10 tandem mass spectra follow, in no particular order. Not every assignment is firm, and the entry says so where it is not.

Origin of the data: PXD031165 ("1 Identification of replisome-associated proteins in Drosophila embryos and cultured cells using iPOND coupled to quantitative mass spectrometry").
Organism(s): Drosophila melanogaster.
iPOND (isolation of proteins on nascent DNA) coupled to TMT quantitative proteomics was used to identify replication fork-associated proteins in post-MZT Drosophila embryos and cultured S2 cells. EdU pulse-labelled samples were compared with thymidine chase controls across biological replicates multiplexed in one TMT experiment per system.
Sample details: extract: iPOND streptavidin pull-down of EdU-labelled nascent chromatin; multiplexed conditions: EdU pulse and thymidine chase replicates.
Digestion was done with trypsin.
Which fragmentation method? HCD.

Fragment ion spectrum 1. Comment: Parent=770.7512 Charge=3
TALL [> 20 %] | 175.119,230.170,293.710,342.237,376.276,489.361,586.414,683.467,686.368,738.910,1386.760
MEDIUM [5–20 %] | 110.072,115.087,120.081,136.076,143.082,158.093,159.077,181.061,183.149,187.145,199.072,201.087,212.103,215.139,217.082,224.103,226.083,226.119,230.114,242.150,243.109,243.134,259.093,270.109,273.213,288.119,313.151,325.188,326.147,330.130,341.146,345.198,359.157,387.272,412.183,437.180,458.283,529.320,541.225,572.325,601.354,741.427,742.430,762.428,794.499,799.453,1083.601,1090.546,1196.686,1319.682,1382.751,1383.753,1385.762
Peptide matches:
1) ESAAAEELIQNQTLEPPLK[+229.1629] (confidence 90%)
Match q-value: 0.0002; Protein: Lon protease homolog, mitochondrial (Lon, Q7KUT2); Measured neutral mass: 2309.232 Da
Fragment annotation:
- y4+, 683.467
- y3+, 586.414
- y1+, 376.276
- intact tag, 230.170
- y4++, 342.237
- y2+, 489.361
- y3++, 293.710
- b3-H2O+, 270.109
- b4-H2O+, 341.146
- y5-H2O+, 794.499
- b5-H2O+, 412.183
- int AEE, 330.130
- b3+, 288.119
- b2-H2O+, 199.072
- b6-H2O+, 541.225
- int SAA, 230.114
- b4+, 359.157
- int SAA-H2O, 212.103
- b2+, 217.082

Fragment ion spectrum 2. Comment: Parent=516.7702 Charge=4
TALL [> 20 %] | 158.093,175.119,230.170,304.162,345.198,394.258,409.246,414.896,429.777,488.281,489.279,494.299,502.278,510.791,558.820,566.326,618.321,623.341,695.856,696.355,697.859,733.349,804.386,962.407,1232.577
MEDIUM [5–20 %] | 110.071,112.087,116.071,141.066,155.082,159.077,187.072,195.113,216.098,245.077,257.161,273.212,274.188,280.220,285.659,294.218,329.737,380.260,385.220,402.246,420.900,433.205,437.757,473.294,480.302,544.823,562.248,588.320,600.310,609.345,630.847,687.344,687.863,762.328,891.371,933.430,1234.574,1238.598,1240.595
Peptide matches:
1) DK[+229.1629]DGEK[+229.1629]EADESQVR (confidence 99%)
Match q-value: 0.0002; Measured neutral mass: 2063.052 Da
Fragment annotation:
- y1+, 175.119
- intact tag, 230.170
- y5+, 618.321
- y4+, 489.279
- y6+, 733.349
- y7+, 804.386
- y1-NH3+, 158.093
- b6++, 566.326
- imm R-NH3, 112.087
- y2+, 274.188
- y5-H2O+, 600.310
- b7+++, 420.900
- b3-H2O++, 285.659
- b2+, 473.294
- y3+, 402.246
- y2-NH3+, 257.161
- y8+, 933.430
- y3-NH3+, 385.220
- b7++, 630.847
- b3+, 588.320

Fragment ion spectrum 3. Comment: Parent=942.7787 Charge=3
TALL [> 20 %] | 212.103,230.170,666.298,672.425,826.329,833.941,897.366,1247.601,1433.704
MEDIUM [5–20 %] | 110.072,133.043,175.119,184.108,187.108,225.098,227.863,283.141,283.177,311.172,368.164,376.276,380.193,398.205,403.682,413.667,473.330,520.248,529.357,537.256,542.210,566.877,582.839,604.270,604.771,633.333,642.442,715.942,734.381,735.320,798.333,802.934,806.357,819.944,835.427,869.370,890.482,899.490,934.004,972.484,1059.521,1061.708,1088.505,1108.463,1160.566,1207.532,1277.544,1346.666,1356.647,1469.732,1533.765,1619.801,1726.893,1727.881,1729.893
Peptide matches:
1) [+229.1629]-M[+31.9898]SGEC[+57.0215]APNVSVSVSTSHTTISGGGSR (confidence 85%)
Protein: Keratin, type II cytoskeletal 1 (KRT1, P04264); Measured neutral mass: 2825.314 Da
Fragment annotation:
- b6+, 897.366
- int PN, 212.103
- b5+, 826.329
- intact tag, 230.170
- b4+, 666.298
- y13+, 1247.601
- y15+, 1433.704
- b8+, 1108.463
- a6+, 869.370
- y9+, 835.427
- imm H, 110.072
- y8+, 734.381
- y17+, 1619.801
- y10+, 972.484
- y6+, 520.248
- int PN-CO, 184.108
- y12+, 1160.566
- y11+, 1059.521
- a5+, 798.333
- int PNVS, 398.205
- int APN, 283.141
- int PNV, 311.172
- b9+, 1207.532
- y1+, 175.119
- y7+, 633.333
- int VS, 187.108
- imm C(cam), 133.043
- b19-H2O++, 1088.505
- int SH, 225.098
- y14+, 1346.666
- b10-NH3+, 1277.544
- b3+, 537.256

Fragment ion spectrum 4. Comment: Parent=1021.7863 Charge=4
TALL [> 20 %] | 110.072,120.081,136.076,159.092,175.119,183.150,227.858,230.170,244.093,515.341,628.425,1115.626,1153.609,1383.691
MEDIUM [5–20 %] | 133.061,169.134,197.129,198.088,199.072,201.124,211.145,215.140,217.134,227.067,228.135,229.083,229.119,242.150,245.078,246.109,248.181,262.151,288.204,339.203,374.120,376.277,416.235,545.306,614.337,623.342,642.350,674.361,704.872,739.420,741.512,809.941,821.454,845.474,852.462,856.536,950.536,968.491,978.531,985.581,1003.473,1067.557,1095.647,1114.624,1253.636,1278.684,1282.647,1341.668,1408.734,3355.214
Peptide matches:
1) [+229.1629]-KPLAEENFSYPIQSAIIASNGQLTEGFQYIQELR (confidence 90%)
Measured neutral mass: 4083.116 Da
Fragment annotation:
- imm Y, 136.076
- imm F, 120.081
- y1+, 175.119
- intact tag, 230.170
- y9+, 1153.609
- y11+, 1383.691
- y6+, 821.454
- y17-H2O++, 968.491
- int PIQ, 339.203
- b10+, 1408.734
- b9-H2O++, 614.337
- y2+, 288.204
- b12++, 809.941
- y4+, 545.306
- y10+, 1282.647
- b10++, 704.872
- b9++, 623.342

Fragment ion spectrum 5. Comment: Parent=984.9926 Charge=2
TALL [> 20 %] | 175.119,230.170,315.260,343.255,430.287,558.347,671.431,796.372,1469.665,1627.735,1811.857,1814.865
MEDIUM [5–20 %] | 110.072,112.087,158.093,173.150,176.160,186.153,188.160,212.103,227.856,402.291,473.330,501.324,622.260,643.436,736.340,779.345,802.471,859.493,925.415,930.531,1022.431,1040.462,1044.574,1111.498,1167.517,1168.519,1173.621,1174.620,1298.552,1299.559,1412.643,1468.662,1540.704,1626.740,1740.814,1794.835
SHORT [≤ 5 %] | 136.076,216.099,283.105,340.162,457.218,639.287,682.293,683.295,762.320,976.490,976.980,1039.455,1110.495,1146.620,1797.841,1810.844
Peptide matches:
1) [+229.1629]-LSAGLMGANEPNQD[-18.0106]GQR (confidence 85%)
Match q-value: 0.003; Protein: 3-hydroxyacyl-CoA dehydrogenase type-2 (scu, O18404); Measured neutral mass: 1967.971 Da
Fragment annotation:
- intact tag, 230.170
- y7+, 796.372
- b4+, 558.347
- b1+, 343.255
- b2+, 430.287
- b5+, 671.431
- a1+, 315.260
- y1+, 175.119
- y7-NH3+, 779.345
- a5+, 643.436
- y12+ M+1, 1299.559
- b3+, 501.324
- b6+, 802.471
- b7+, 859.493
- b10+ M+1, 1174.620
- y12+, 1298.552
- b10+, 1173.621
- a3+, 473.330
- b9+, 1044.574
- y11+, 1167.517
- b8+, 930.531
- y16+, 1626.740
- y1-NH3+, 158.093
- int PN, 212.103
- int PNQD[-18.0106]GQ, 622.260
- a2+, 402.291
- imm R-NH3, 112.087
- y14+, 1468.662
- y9-NH3+, 1022.431
- y8+, 925.415
- int SAG, 216.099
- int PNQ, 340.162
- y6-NH3+, 682.293
- y4+, 457.218
- int QD[-18.0106]G, 283.105
- y10+, 1110.495
- y9+, 1039.455

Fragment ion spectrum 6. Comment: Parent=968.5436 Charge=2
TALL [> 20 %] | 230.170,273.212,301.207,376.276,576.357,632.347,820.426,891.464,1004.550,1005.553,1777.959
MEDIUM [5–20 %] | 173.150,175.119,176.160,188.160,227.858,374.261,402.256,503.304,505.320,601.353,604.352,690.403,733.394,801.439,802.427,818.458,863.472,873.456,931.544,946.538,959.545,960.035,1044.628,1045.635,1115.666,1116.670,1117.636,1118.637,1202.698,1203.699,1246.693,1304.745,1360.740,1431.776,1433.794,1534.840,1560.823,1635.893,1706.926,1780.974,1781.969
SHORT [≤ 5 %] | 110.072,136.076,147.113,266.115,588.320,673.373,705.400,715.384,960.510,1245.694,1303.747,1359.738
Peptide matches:
1) [+229.1629]-ATTETSALLQNAEK[+229.1629] selected as M+1 (confidence 99%)
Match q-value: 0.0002; Protein: Probable malonyl-CoA-acyl carrier protein transacylase, mitochondrial (beg, Q8T3L6); Measured neutral mass: 1935.073 Da (M+1 peak)
Fragment annotation:
- intact tag, 230.170
- b8+ M+1, 1005.553
- y1+, 376.276
- b7+, 891.464
- b1+, 301.207
- b8+, 1004.550
- b4+, 632.347
- a1+, 273.212
- b6+, 820.426
- y3+, 576.357
- b2+, 402.256
- y4+, 690.403
- b5+, 733.394
- y2+, 505.320
- b9+ M+1, 1118.637
- y6+, 931.544
- y5+, 818.458
- y10+ M+1, 1304.745
- b11+ M+1, 1360.740
- b9+, 1117.636
- b10+ M+1, 1246.693
- b3+, 503.304
- y7+ M+1, 1045.635
- y9+ M+1, 1203.699
- a4+, 604.352
- y8+ M+1, 1116.670
- b7-H2O+, 873.456
- y5-NH3+, 801.439
- y7+, 1044.628
- a7+, 863.472
- a2+, 374.261
- y8+, 1115.666
- y9+, 1202.698
- b10+, 1245.694
- b5-H2O+, 715.384
- a5+, 705.400
- y10+, 1303.747
- b11+, 1359.738
- y4-NH3+, 673.373

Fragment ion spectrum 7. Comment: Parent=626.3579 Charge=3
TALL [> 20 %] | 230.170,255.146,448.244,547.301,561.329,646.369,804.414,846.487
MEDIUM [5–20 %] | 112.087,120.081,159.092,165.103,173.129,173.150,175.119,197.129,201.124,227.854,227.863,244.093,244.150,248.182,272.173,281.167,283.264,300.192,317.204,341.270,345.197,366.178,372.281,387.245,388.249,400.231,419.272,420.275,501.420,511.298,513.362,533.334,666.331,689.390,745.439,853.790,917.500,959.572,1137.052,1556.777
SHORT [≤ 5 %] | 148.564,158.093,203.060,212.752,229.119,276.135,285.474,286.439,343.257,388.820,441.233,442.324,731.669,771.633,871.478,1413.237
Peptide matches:
1) [+229.1629]-SMIQDLLTVVFQPR selected as M+1 (confidence 99%)
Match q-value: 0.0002; Measured neutral mass: 1876.052 Da (M+1 peak)
Fragment annotation:
- b5+, 804.414
- b2+, 448.244
- b3+, 561.329
- y5+, 646.369
- y7+, 846.487
- intact tag, 230.170
- y2-NH3+, 255.146
- y4+, 547.301
- int TV, 201.124
- y2+, 272.173
- b6+, 917.500
- int QD, 244.093
- int TV-CO, 173.129
- y6+, 745.439
- imm F, 120.081
- b4+, 689.390
- a3+, 533.334
- y1+, 175.119
- y3+, 400.231
- int TVV, 300.192
- imm R-NH3, 112.087
- y8+, 959.572
- b1+, 317.204
- int DL, 229.119
- y1-NH3+, 158.093
- int FQ, 276.135

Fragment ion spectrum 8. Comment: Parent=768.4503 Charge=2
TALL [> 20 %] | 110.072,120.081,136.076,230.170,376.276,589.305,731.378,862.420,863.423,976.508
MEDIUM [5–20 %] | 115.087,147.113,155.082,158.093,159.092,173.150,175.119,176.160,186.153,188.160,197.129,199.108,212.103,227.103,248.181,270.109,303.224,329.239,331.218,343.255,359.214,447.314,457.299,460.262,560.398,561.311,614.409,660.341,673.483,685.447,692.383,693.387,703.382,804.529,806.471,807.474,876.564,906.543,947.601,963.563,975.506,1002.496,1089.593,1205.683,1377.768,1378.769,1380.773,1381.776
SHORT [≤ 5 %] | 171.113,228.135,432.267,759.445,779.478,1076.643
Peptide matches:
1) [+229.1629]-TEEAAMLLAK[+229.1629] selected as M+1 (confidence 99%)
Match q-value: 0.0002; Measured neutral mass: 1534.886 Da (M+1 peak)
Fragment annotation:
- intact tag, 230.170
- y1+, 376.276
- b6+ M+1, 863.423
- b5+, 731.378
- b6+, 862.420
- b7+ M+1, 976.508
- b3+, 589.305
- b4+, 660.341
- y2+, 447.314
- b2+, 460.262
- y3+, 560.398
- b1+, 331.218
- b7+, 975.506
- a3+, 561.311
- y4+, 673.483
- a1+, 303.224
- a5+, 703.382
- y5+, 804.529
- precursor-NH3++, 759.445
- a2+, 432.267

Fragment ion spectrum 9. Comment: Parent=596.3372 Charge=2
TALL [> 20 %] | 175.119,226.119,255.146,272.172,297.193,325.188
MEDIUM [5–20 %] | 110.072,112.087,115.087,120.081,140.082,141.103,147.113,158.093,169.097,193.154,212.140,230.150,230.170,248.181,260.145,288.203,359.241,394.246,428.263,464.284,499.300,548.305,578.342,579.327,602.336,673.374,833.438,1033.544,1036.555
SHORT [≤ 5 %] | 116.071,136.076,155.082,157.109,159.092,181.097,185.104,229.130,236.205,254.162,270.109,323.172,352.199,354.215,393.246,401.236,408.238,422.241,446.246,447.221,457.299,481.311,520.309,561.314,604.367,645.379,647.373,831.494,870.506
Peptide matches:
1) [+229.1629]-GNFVADIAR (confidence 60%)
Measured neutral mass: 1190.660 Da
Fragment annotation:
- y1+, 175.119
- intact tag, 230.170
- b6+, 833.438
- y1-NH3+, 158.093
- imm F, 120.081
- y3+, 359.241
- imm R-NH3, 112.087
- b3+, 548.305
- b4+, 647.373
- y1-H2O+, 157.109
- y2-NH3+, 229.130
- b2+, 401.236
- a3+, 520.309

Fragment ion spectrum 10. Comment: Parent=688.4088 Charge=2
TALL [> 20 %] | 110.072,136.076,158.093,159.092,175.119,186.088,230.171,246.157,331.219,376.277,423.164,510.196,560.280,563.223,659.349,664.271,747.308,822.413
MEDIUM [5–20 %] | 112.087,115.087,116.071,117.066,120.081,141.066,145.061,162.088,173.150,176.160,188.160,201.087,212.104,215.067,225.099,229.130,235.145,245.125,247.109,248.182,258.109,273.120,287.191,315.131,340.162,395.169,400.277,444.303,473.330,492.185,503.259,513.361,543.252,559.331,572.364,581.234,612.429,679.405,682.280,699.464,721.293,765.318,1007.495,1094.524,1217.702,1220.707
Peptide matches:
1) [+229.1629]-GLIVSNTTVSR (confidence 99%)
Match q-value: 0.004; Protein: Dihydroorotate dehydrogenase (quinone), mitochondrial (Dhod, P32748); Measured neutral mass: 1374.803 Da
Fragment annotation:
- intact tag, 230.171
- y1+, 175.119
- y6-H2O+, 659.349
- y1-NH3+, 158.093
- b3+, 513.361
- b4+, 612.429
- b2+, 400.277
- imm R-NH3, 112.087
- b1+, 287.191
- y2-NH3+, 245.125
- precursor-H2O++, 679.405
- b5+, 699.464